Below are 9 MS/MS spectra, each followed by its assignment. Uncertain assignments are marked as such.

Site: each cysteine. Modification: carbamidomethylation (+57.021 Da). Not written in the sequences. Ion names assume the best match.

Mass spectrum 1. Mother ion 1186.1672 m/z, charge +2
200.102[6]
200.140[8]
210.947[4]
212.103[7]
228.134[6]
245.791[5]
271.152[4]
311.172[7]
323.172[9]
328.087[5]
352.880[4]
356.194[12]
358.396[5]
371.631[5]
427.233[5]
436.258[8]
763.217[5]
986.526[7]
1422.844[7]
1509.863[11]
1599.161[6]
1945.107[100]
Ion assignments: 986.526 (y8); 1422.844 (y12); 1509.863 (y13 +S); 1945.107 (y18); 228.134 (b2 +NI); 356.194 (b3 +Q); 427.233 (b4 +A); 200.140 (a2); 200.102 (QA internal); 323.172 (APPG internal); 436.258 (PPGAI internal)
Peptide candidates:
- NIQAPPGAISPILLYFSTLLDK - 90%
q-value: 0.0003 | Organism: Saccharomyces cerevisiae | Observed mass: 2370.320 Da

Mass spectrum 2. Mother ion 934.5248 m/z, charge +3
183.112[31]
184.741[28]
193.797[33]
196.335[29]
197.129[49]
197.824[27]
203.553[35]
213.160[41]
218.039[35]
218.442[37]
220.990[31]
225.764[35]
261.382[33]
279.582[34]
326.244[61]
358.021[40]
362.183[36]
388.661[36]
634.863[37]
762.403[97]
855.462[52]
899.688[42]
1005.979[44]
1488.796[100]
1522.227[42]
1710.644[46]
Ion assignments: 762.403 (y6); 1488.796 (y13); 213.160 (b2 +VL); 326.244 (b3 +L)
Peptide candidates:
- VLLISTPFEISLPVLNTTTPELFEK - 60%
- other - 40%
Observed mass: 2800.553 Da

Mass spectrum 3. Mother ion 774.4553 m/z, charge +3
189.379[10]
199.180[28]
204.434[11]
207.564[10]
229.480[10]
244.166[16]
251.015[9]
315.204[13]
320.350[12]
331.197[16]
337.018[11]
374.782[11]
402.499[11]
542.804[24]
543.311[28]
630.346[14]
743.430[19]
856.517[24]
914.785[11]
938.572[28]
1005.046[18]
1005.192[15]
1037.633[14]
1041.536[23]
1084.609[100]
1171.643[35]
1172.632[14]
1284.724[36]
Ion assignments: 244.166 (y2 +PK); 315.204 (y3 +A); 543.311 (y5 +EV); 630.346 (y6 +S); 743.430 (y7 +I); 856.517 (y8 +L); 1084.609 (y10 +PM); 542.804 (y10(2+)); 1171.643 (y11 +S); 1284.724 (y12 +L); 938.572 (b11); 1037.633 (b12 +V); 199.180 (a2)
Peptide candidates:
- IISGLGVGGIAVLSPMLISEVAPK - 45%
- IISGIGVGGIAVLSPMLISEVAPK - 45%
Leucine and isoleucine cannot be told apart here.
Observed mass: 2320.344 Da

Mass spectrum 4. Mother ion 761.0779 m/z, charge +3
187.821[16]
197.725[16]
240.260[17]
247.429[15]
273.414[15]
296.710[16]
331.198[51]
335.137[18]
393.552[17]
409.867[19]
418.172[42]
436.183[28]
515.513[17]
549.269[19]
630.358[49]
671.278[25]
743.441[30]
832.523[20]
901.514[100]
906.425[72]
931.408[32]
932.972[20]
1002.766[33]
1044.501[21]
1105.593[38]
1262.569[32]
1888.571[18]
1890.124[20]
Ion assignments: 630.358 (y6); 743.441 (y7 +L); 1105.593 (y11); 901.514 (b10)
Peptide candidates:
- VSTSVGTVIGQFGFGTLADIVGR - 60%
- other - 40%
Observed mass: 2280.212 Da

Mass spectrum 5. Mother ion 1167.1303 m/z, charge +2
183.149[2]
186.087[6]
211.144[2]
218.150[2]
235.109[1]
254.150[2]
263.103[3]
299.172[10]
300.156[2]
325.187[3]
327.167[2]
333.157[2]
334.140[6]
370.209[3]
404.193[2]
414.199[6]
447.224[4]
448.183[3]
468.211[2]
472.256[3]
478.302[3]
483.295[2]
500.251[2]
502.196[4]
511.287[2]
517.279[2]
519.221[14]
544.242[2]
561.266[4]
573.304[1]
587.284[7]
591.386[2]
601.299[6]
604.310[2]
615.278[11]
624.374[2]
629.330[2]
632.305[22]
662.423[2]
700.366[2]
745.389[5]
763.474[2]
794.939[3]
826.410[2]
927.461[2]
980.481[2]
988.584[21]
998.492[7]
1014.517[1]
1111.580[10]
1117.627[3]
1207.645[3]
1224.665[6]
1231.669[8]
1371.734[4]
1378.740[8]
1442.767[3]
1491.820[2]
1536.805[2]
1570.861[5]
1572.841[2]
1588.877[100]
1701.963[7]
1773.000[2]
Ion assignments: 218.150 (y2 +AK); 478.302 (y4 +LF); 591.386 (y5 +L); 662.423 (y6 +A); 763.474 (y7 +T); 988.584 (y9 +PQ); 1117.627 (y10 +E); 1231.669 (y11 +N); 1378.740 (y12 +F); 1491.820 (y13 +L); 1588.877 (y14 +P); 794.939 (y14(2+)); 1701.963 (y15 +I); 1773.000 (y16 +A); 186.087 (b2 +NA); 299.172 (b3 +I); 414.199 (b4 +D); 561.266 (b5 +F); 632.305 (b6 +A); 745.389 (b7 +I); 1570.861 (y14-18); 544.242 (b5-17); 615.278 (b6-17); 604.310 (a6); 183.149 (IP-28 internal); 211.144 (IP internal); 235.109 (DF-28 internal); 263.103 (DF internal); 300.156 (AID internal); 327.167 (PQT internal); 334.140 (DFA internal); 447.224 (AIDF internal); 472.256 (PLFN internal); 511.287 (PQTAL internal); 601.299 (PLFNE internal); 624.374 (PQTALL internal)
Peptide candidates:
- NAIDFAIPLFNEPQTALLFAK - 99%
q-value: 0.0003 | Organism: Saccharomyces cerevisiae | Observed mass: 2332.246 Da

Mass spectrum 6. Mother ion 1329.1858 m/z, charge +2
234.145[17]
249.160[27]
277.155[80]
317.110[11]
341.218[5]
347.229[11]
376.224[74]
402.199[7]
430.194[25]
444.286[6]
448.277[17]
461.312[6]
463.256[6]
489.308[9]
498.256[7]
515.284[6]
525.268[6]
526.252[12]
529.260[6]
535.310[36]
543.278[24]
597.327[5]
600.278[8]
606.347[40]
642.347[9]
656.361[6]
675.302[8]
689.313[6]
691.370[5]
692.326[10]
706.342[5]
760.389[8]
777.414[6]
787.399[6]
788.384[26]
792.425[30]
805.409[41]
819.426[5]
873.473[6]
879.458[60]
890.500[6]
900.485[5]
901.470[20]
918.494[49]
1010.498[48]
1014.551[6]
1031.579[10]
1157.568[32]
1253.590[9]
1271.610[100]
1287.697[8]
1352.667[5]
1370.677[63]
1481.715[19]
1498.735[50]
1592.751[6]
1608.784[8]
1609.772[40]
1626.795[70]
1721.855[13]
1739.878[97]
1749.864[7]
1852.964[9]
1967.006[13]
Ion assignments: 234.145 (y2 +SK); 347.229 (y3 +L); 448.277 (y4 +T); 535.310 (y5 +S); 606.347 (y6 +A); 792.425 (y7 +W); 879.458 (y8 +S); 1010.498 (y9 +M); 1157.568 (y10 +F); 1271.610 (y11 +N); 1370.677 (y12 +V); 1498.735 (y13 +Q); 1626.795 (y14 +Q); 1739.878 (y15 +I); 1852.964 (y16 +I); 1967.006 (y17 +N); 277.155 (b2 +LY); 376.224 (b3 +V); 489.308 (b4 +I); 691.370 (b6 +SD); 805.409 (b7 +N); 918.494 (b8 +I); 1031.579 (b9 +I); 1287.697 (b11 +QQ); 1253.590 (y11-18); 1352.667 (y12-18); 1481.715 (y13-17); 1608.784 (y14-18); 1609.772 (y14-17); 1721.855 (y15-18); 787.399 (b7-18); 788.384 (b7-17); 900.485 (b8-18); 901.470 (b8-17); 1014.551 (b9-17); 249.160 (a2); 461.312 (a4); 777.414 (a7); 890.500 (a8); 317.110 (SDN internal); 341.218 (NII internal); 430.194 (ISDN internal); 463.256 (YVIS internal)
Peptide candidates:
- LYVISDNIIQQVNFMSWASTLSK - 99%
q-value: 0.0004 | Organism: Saccharomyces cerevisiae | Observed mass: 2656.357 Da

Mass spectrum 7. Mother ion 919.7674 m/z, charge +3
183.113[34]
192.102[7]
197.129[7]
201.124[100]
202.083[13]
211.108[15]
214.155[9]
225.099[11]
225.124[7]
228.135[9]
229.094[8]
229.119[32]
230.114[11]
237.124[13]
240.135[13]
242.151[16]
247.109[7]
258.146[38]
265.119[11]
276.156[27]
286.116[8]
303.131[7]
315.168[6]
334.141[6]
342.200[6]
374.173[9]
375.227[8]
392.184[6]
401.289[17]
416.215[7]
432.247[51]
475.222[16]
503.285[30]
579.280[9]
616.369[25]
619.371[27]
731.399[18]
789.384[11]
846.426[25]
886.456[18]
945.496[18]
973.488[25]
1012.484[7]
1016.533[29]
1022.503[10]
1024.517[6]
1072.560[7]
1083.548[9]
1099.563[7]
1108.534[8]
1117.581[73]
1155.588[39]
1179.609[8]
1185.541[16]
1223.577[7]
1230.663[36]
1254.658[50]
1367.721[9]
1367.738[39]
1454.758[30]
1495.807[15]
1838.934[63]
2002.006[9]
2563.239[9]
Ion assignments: 886.456 (y8); 973.488 (y9 +S); 1072.560 (y10 +V); 229.119 (b2 +LD); 342.200 (b3 +I); 1185.541 (b10); 1155.588 (y11-18); 211.108 (b2-18); 201.124 (a2); 240.135 (GTV-18 internal); 258.146 (GTV internal)
Peptide candidates:
- LDIFHDNDTNLNDGTVSPLDDDALK - 90%
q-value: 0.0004 | Organism: Saccharomyces cerevisiae | Observed mass: 2756.280 Da

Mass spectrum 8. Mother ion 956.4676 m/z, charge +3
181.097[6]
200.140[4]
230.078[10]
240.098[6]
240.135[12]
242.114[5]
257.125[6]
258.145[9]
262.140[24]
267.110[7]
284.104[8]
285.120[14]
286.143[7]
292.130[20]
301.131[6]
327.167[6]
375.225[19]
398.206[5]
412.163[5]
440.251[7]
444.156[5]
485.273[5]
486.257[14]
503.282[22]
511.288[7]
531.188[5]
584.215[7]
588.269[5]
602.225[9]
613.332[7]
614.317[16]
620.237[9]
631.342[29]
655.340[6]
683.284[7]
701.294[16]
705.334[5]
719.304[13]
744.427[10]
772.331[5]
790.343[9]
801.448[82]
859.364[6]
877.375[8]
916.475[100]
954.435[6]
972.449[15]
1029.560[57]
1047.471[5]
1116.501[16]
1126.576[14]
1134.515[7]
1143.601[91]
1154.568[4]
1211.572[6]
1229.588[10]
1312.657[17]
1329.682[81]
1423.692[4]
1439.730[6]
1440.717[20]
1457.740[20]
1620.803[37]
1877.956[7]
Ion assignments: 262.140 (y2 +DK); 375.225 (y3 +L); 503.282 (y4 +Q); 631.342 (y5 +Q); 744.427 (y6 +L); 801.448 (y7 +G); 916.475 (y8 +D); 1029.560 (y9 +L); 1143.601 (y10 +N); 1329.682 (y11 +W); 1457.740 (y12 +Q); 1620.803 (y13 +Y); 1877.956 (y16 +GSI); 230.078 (b3 +GDG); 620.237 (b7); 719.304 (b8 +V); 790.343 (b9 +A); 877.375 (b10 +S); 1047.471 (b12 +IG); 1134.515 (b13 +S); 485.273 (y4-18); 486.257 (y4-17); 613.332 (y5-18); 614.317 (y5-17); 1126.576 (y10-17); 1312.657 (y11-17); 1439.730 (y12-18); 1440.717 (y12-17); 444.156 (b5-18); 531.188 (b6-18); 602.225 (b7-18); 701.294 (b8-18); 772.331 (b9-18); 859.364 (b10-18); 972.449 (b11-18); 1116.501 (b13-18); 1229.588 (b14-18); 240.135 (SAV-18 internal); 257.125 (QQ internal); 258.145 (SAV internal); 292.130 (YQ internal); 301.131 (WN internal)
Peptide candidates:
- GDGMTSAVASIGSIYQWNLDGLQQLDK - 99%
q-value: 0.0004 | Organism: Saccharomyces cerevisiae | Observed mass: 2866.381 Da

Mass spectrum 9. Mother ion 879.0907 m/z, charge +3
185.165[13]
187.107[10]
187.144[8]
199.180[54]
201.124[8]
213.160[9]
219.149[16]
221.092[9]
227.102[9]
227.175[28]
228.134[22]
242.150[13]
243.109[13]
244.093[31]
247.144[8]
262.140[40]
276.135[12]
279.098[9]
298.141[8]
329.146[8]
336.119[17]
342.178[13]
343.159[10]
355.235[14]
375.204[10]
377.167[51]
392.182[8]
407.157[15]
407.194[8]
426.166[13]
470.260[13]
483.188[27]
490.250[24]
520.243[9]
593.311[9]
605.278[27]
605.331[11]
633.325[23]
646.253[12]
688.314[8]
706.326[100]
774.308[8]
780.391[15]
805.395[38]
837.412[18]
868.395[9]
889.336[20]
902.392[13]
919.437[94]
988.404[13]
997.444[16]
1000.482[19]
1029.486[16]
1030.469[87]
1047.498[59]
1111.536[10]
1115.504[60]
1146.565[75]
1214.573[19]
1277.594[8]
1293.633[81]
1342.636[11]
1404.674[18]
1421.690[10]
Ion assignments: 262.140 (y2 +DK); 377.167 (y3 +D); 490.250 (y4 +I); 605.278 (y5 +D); 706.326 (y6 +T); 805.395 (y7 +V); 919.437 (y8 +N); 1047.498 (y9 +Q); 1146.565 (y10 +V); 1293.633 (y11 +F); 1421.690 (y12 +Q); 227.175 (b2 +II); 355.235 (b3 +Q); 470.260 (b4 +D); 633.325 (b5 +Y); 780.391 (b6 +F); 837.412 (b7 +G); 1000.482 (b8 +Y); 1115.504 (b9 +D); 1214.573 (b10 +V); 1342.636 (b11 +Q); 688.314 (y6-18); 1029.486 (y9-18); 1030.469 (y9-17); 1404.674 (y12-17); 199.180 (a2); 605.331 (a5); 201.124 (VT internal); 219.149 (FV-28 internal); 221.092 (GY internal); 228.134 (VQ internal); 242.150 (IQ internal); 243.109 (QN internal); 244.093 (QD internal); 247.144 (FV internal); 276.135 (QF internal); 279.098 (DY internal); 336.119 (GYD internal); 342.178 (VQN internal); 343.159 (DVQ internal); 375.204 (VQF internal); 407.157 (QDY internal); 426.166 (DYF internal); 483.188 (DYFG internal); 520.243 (IQDY internal)
Peptide candidates:
- IIQDYFGYDVQFVQNVTDIDDK - 99%
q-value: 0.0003 | Organism: Saccharomyces cerevisiae | Observed mass: 2634.250 Da

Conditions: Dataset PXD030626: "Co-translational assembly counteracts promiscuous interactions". The sample was sourced from Saccharomyces cerevisiae. The proteins were cleaved with trypsin. Instrument | Orbitrap Fusion Lumos. Charge deconvolution was applied to those fragments whose charge was readable.